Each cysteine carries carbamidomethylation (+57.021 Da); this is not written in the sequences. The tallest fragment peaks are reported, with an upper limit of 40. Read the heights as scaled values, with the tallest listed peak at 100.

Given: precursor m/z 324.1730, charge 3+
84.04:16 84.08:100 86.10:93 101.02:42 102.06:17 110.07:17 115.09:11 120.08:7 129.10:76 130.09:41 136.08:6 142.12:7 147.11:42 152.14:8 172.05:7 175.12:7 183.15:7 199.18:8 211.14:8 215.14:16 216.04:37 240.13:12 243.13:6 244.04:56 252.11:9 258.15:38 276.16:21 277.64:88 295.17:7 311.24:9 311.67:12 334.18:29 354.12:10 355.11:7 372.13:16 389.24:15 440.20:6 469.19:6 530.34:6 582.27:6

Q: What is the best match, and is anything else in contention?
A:
1) Y(+79.97)LKPIEK [98%]

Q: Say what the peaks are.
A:
147.11: y1
276.16: y2
389.24: y3
582.27: b4
129.10: y1-H2O
130.09: y1-NH3
258.15: y2-H2O
216.04: a1
84.04: immonium E-H2O
84.08: immonium K-NH3
86.10: immonium L/I
102.06: immonium E
136.08: immonium Y

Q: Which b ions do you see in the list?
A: b4.